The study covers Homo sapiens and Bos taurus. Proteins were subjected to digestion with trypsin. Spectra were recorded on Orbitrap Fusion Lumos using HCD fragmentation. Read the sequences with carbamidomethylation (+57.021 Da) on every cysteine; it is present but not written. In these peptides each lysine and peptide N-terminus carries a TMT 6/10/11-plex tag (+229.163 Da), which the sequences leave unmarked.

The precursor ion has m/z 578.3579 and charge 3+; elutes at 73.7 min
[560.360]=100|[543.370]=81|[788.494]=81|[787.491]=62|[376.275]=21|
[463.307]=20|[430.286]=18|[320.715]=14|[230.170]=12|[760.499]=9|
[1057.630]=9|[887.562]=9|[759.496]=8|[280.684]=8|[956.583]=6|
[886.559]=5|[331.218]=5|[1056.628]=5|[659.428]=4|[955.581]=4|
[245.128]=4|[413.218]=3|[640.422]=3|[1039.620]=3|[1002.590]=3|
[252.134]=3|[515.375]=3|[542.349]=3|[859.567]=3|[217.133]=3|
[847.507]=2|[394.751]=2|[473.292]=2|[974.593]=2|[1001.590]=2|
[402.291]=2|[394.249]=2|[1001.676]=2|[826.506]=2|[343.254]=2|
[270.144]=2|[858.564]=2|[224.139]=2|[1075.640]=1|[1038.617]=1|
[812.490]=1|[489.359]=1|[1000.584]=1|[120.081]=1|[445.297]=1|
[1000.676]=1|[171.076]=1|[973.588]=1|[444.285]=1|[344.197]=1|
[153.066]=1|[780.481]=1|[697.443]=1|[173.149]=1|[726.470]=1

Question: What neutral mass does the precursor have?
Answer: Computed: 1732.052 Da. Method: (m/z − 1.00728) × 3.

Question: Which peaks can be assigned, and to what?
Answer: 376.275 -> y1 +K, 463.307 -> y2 +S, 560.360 -> y3 +P, 280.684 -> y3²⁺, 659.428 -> y4 +V, 847.507 -> y6 +ST, 331.218 -> b1 +T, 430.286 -> b2 +V, 543.370 -> b3 +L, 640.422 -> b4 +P, 787.491 -> b5 +F, 886.559 -> b6 +V, 973.588 -> b7 +S, 445.297 -> y2-H2O, 542.349 -> y3-H2O, 1075.640 -> y8-H2O, 955.581 -> b7-H2O, 1056.628 -> b8-H2O, 402.291 -> a2, 515.375 -> a3, 759.496 -> a5, 858.564 -> a6, 217.133 -> PF-CO internal, 245.128 -> PF internal, 344.197 -> PFV internal, 120.081 -> immonium F, 230.170 -> cleaved tag

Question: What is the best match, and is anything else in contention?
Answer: TVLPFVSTVPSK - 99%

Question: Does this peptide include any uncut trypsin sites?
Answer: No, none.

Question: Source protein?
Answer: Integrin beta-7 (ITGB7, P26010, Homo sapiens), residues 200 to 211 (not unique: other genes encoding it, 1).

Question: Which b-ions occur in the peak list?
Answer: b1, b2, b3, b4, b5, b6 and b7.

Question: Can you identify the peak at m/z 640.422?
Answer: The annotation at m/z 640.422 is b4, which stands for the first 4 residues (TVLP), charge 1+.